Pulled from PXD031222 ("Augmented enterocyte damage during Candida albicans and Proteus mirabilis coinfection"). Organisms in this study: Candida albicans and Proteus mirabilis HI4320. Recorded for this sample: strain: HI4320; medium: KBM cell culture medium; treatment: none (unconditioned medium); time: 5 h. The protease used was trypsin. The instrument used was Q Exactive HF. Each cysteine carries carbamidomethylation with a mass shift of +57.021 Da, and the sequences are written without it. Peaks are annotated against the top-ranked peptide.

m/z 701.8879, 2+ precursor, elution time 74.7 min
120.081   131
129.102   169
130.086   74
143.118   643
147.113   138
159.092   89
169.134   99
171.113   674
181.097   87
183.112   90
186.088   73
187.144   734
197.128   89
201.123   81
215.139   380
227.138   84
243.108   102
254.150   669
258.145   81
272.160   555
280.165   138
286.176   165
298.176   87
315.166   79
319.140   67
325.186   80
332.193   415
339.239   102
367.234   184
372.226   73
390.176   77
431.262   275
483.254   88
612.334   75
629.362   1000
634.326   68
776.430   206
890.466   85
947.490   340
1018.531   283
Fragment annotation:
mz,ion
147.113,y(1) +K
332.193,y(3) +GQ
431.262,y(4) +V
629.362,y(6) +PT
776.430,y(7) +F
890.466,y(8) +N
947.490,y(9) +G
1018.531,y(10) +A
171.113,b(2) +AV
272.160,b(3) +T
129.102,y(1)-H2O
130.086,y(1)-NH3
258.145,y(2)-NH3
315.166,y(3)-NH3
612.334,y(6)-NH3
254.150,b(3)-H2O
367.234,b(4)-H2O
143.118,a(2)
183.112,internal-VT-H2O
186.088,internal-GQ
187.144,internal-TL-CO
197.128,internal-TL-H2O
201.123,internal-VT
215.139,internal-TL
243.108,internal-AGN
280.165,internal-PTV-H2O
286.176,internal-TLA
298.176,internal-PTV
319.140,internal-GNF
390.176,internal-AGNF
483.254,internal-PTVGQ
120.081,F immonium
Proposed sequence: AVTLAGNFPTVGQK
Probability: 99%
Modifications: none
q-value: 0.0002
Source protein: Thiol peroxidase (tpx, B4EWJ8)
Neutral mass: 1401.761 Da
Peptide ends: one end was not made by the enzyme
Order taken from the database: A1-V2, P9-T10, G12-Q13